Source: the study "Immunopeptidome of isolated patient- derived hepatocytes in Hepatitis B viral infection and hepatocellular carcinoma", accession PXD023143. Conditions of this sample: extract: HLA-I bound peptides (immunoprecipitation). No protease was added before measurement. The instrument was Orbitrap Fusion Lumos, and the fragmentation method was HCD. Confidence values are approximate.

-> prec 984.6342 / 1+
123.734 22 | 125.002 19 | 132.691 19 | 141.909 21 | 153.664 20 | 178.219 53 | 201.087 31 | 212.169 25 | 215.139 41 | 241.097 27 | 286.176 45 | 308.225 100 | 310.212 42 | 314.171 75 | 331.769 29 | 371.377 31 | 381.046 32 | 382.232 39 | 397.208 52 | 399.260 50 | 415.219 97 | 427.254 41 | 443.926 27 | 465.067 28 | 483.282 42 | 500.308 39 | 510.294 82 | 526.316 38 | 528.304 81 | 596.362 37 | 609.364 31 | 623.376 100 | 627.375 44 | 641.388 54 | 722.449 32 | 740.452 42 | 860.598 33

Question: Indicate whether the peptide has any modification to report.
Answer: No, there is none to report.

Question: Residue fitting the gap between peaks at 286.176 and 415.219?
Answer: The match is glutamate (E): gap 129.043, residue mass 129.043.

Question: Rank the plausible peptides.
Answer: TLAELLVLL, secure, 99%

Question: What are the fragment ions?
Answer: 215.139: b2, 286.176: b3, 415.219: b4, 528.304: b5, 641.388: b6, 740.452: b7, 397.208: b4-H2O, 510.294: b5-H2O, 623.376: b6-H2O, 722.449: b7-H2O, 500.308: a5, 314.171: int. LAE, 427.254: int. LAEL

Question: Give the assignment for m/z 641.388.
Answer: Peak at m/z 641.388, assigned b6: the first 6 residues (TLAELL), charge 1+.

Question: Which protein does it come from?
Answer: Transmembrane emp24 domain-containing protein 2 (TMED2, Q15363), residues 3 to 11.